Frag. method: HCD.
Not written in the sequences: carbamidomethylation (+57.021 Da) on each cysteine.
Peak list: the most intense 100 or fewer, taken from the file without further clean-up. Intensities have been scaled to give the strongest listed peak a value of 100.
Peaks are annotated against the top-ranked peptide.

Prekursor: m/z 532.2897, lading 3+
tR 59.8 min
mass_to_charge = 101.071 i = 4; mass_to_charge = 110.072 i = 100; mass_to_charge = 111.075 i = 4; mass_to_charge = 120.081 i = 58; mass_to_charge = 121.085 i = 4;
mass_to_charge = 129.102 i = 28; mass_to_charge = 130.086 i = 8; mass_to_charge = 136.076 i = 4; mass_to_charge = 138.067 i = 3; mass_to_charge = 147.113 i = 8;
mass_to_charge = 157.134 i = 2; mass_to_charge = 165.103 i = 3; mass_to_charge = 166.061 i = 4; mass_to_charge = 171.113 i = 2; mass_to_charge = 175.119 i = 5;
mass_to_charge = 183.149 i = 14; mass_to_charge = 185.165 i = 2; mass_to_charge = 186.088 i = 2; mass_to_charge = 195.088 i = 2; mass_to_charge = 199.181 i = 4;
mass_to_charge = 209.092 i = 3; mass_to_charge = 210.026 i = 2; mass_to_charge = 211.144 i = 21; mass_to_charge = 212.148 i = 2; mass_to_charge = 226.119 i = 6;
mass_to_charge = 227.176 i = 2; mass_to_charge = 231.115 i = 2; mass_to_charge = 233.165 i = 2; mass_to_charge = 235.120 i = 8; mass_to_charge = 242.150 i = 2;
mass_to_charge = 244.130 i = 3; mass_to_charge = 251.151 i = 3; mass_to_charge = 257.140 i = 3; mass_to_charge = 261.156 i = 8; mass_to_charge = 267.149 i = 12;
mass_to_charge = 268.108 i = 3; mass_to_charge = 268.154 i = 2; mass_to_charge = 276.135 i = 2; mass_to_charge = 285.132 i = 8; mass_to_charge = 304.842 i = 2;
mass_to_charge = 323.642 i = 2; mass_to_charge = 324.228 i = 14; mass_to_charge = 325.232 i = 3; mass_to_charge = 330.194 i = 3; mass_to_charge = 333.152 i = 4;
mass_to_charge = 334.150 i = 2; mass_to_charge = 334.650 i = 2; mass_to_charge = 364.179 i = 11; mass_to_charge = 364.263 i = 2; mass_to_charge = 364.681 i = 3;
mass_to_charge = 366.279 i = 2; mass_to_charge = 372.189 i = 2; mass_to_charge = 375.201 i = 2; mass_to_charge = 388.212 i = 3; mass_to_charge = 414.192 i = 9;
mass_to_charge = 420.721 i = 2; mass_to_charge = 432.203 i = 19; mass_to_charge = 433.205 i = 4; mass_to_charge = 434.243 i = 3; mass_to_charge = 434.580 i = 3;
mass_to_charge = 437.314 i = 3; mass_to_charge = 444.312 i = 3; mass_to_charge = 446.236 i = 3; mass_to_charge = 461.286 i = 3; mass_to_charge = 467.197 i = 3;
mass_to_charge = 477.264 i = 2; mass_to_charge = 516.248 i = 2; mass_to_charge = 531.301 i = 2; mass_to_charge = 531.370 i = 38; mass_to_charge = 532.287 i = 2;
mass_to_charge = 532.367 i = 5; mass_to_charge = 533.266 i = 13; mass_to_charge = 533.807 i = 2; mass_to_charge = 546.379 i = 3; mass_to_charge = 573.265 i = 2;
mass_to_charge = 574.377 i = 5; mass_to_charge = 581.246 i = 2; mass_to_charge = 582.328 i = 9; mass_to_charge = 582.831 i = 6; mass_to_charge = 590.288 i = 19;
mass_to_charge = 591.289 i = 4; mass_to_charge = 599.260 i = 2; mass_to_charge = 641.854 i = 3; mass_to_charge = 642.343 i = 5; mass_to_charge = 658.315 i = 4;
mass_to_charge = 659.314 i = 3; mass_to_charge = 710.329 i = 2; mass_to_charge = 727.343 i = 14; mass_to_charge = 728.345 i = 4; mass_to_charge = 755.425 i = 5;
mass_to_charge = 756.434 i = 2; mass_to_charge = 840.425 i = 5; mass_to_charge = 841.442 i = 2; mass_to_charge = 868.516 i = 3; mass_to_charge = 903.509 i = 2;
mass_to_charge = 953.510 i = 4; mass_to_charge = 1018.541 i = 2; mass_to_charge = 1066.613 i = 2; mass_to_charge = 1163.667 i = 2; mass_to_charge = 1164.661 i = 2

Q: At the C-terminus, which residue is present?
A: Lysine, symbol K.

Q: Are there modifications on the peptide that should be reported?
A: Negative.

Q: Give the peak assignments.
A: y1 = 147.113 | y2 = 261.156 | y4 = 446.236 | y6 = 590.288 | y7 = 727.343 | y7(2+) = 364.179 | y8 = 840.425 | y8(2+) = 420.721 | y9 = 953.510 | y9(2+) = 477.264 | y10 = 1066.613 | y11 = 1163.667 | y11(2+) = 582.328 | y12(3+) = 434.243 | b3 = 432.203 | b5 = 642.343 | b6 = 755.425 | b7 = 868.516 | y1-H2O = 129.102 | y1-NH3 = 130.086 | y2-NH3 = 244.130 | y3-NH3 = 372.189 | y5-NH3 = 516.248 | y6-NH3 = 573.265 | y7-NH3 = 710.329 | y12-H2O(2+) = 641.854 | b3-H2O = 414.192 | a2 = 267.149 | precursor(3+) = 532.287 | internal-PL-CO = 183.149 | internal-GQ = 186.088 | internal-HG = 195.088 | internal-LL-CO = 199.181 | internal-PL = 211.144 | internal-LL = 227.176 | internal-HP = 235.120 | internal-IH = 251.151 | internal-PLL = 324.228 | internal-PLLI = 437.314 | internal-HPLL = 461.286 | imm Q = 101.071 | imm H = 110.072 | imm F = 120.081 | imm H M+1 = 111.075 | imm F M+1 = 121.085 | internal-PL M+1 = 212.148 | a2 M+1 = 268.154 | internal-PLL M+1 = 325.232 | y7(2+) M+1 = 364.681 | b3 M+1 = 433.205 | y12(3+) M+1 = 434.580 | y11(2+) M+1 = 582.831 | y6 M+1 = 591.289 | y7 M+1 = 728.345 | b6 M+1 = 756.434 | y11 M+1 = 1164.661

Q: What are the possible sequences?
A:
1. FFHPLLIHGSGQNK (confident, 99%)